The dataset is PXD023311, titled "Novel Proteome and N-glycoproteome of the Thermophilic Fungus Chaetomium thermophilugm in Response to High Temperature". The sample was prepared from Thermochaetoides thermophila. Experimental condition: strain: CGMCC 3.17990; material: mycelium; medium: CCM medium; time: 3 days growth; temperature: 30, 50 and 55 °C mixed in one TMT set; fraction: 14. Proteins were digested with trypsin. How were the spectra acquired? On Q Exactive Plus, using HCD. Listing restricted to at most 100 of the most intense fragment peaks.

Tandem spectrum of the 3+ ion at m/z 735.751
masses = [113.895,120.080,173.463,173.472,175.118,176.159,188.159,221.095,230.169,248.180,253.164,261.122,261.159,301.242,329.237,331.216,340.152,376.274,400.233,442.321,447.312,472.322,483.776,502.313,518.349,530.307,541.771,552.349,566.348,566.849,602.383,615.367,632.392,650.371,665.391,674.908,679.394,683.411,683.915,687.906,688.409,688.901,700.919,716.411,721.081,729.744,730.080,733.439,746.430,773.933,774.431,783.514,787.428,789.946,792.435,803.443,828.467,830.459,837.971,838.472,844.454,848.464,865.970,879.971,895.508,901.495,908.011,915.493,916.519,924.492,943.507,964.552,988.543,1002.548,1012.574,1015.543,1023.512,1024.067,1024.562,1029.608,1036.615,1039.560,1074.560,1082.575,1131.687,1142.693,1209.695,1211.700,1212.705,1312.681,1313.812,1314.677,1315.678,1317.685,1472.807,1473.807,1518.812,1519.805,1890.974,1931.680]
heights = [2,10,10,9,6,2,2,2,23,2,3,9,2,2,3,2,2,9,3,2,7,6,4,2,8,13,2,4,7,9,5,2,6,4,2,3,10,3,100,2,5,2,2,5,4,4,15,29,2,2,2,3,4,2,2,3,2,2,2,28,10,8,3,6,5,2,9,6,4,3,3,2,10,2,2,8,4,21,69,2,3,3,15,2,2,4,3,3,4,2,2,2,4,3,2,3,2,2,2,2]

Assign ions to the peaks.
120.080 → Imm-F
230.169 → whole tag
261.122 → b2
376.274 → y1
447.312 → y2
502.313 → a4
518.349 → y3
530.307 → b4
566.348 → b7(2+)
566.849 → b7(2+) isotope
602.383 → internal PFK[+229.1629]
615.367 → y4-NH3
632.392 → y4
679.394 → b9(2+)
716.411 → y9(2+)
729.744 → p-H2O(3+)
730.080 → p-NH3(3+)
733.439 → y5
746.430 → a6
774.431 → b6
787.428 → b11(2+)
789.946 → y10(2+)
830.459 → y6-H2O
838.472 → y11(2+)
844.454 → b12(2+)
848.464 → y6
879.971 → b13(2+)
908.011 → y12-NH3(2+)
915.493 → b14(2+)
916.519 → y12(2+)
943.507 → internal PFK[+229.1629]PED
964.552 → y13-NH3(2+)
1074.560 → y8
1131.687 → b7
1211.700 → b8-NH3
1212.705 → b8-NH3 isotope
1472.807 → b10
1473.807 → b10 isotope

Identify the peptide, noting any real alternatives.
[+42.0106]-AFIRPFK[+229.1629]PEDTNAAK[+229.1629]
Est. probability: 99%
Likely co-fragmented peptide: [+229.1629]-VIIIDTNPK[+229.1629], charge 2, m/z 735.97; its peaks: b2 442.321, b5 783.514, y5 803.443, y7 1029.608, y8 1142.693